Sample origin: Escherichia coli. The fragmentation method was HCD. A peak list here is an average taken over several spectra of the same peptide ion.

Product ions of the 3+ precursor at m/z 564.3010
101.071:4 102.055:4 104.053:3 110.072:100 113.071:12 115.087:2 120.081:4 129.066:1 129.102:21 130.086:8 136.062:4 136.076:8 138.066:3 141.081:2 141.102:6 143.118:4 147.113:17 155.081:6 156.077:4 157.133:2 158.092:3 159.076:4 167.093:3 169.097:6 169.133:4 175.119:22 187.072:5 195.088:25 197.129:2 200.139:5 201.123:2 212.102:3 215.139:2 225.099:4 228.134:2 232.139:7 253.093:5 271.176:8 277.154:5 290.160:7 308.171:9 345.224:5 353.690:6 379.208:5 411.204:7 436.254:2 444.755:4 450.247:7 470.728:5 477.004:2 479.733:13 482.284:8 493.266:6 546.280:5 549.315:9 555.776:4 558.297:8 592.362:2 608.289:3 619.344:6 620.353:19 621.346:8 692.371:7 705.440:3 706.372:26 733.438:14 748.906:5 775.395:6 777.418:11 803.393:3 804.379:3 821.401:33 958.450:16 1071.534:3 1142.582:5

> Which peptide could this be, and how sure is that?
HGIAAVALHN[+0.9840]SHHIGR (firm)

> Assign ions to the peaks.
110.072 (imm(H)) | 158.092 (y1-NH3) | 167.093 (a2) | 175.119 (y1) | 195.088 (b2) | 225.099 (int. SH) | 232.139 (y2) | 253.093 (int. HN[+0.9840]) | 290.160 (b3-H2O) | 308.171 (b3) | 345.224 (y3) | 353.690 (y6²⁺) | 379.208 (b4) | 411.204 (y7²⁺) | 450.247 (b5) | 470.728 (y8-H2O²⁺) | 479.733 (y8²⁺) | 482.284 (y4) | 493.266 (b10²⁺) | 549.315 (b6) | 558.297 (precursor-H2O³⁺) | 592.362 (a7) | 619.344 (y5) | 620.353 (b7) | 621.346 (b7 M+1) | 692.371 (y13²⁺) | 705.440 (a8) | 706.372 (y6) | 733.438 (b8) | 748.906 (y14²⁺) | 777.418 (y15²⁺) | 803.393 (y7-H2O) | 804.379 (y7-NH3) | 821.401 (y7) | 958.450 (y8) | 1071.534 (y9) | 1142.582 (y10)

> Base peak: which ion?
The peak at m/z 110.072 is imm(H): the immonium ion of histidine.

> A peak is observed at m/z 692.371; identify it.
The ion y13²⁺ gives the peak at m/z 692.371; it corresponds to the last 13 residues (AAVALHNSHHIGR), charge 2+.

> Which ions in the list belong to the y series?
y1, y2, y3, y4, y5, y6, y7, y8, y9, y10, y13, y14 and y15.